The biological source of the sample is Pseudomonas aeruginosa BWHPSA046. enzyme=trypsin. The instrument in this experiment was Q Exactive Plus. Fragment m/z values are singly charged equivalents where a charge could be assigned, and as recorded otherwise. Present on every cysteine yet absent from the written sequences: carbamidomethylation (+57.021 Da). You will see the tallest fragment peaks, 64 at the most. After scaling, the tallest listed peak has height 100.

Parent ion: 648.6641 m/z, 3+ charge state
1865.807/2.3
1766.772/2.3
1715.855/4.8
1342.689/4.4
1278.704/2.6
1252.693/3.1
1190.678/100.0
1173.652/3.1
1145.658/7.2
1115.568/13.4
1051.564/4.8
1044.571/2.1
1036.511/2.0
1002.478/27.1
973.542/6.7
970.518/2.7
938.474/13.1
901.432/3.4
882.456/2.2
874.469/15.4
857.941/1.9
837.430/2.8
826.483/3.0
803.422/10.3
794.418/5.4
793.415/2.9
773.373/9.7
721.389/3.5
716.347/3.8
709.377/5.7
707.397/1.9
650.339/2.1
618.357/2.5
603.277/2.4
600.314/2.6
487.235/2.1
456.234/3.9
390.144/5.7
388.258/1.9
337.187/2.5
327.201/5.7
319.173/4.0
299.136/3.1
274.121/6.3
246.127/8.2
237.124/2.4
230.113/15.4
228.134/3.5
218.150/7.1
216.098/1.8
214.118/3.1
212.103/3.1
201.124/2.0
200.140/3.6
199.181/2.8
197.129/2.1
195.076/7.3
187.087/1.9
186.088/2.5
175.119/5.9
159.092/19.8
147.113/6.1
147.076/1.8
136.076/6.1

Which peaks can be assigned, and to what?
175.119 y1 | 319.173 y3 | 456.234 y4 | 773.373 y7 | 901.432 y8 | 1002.478 y9 | 1115.568 y10 | 1342.689 y12 | 721.389 y13++ | 857.941 y15++ | 230.113 b2 | 390.144 b3 | 716.347 b6 | 709.377 y7-CH4SO | 837.430 y8-CH4SO | 1051.564 y10-CH4SO | 212.103 b2-H2O | 327.201 int(IVN) | 487.235 int(CIVN)

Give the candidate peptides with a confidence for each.
TQCIVNLITQGM[+15.9949]LHSGR (confidence 99%)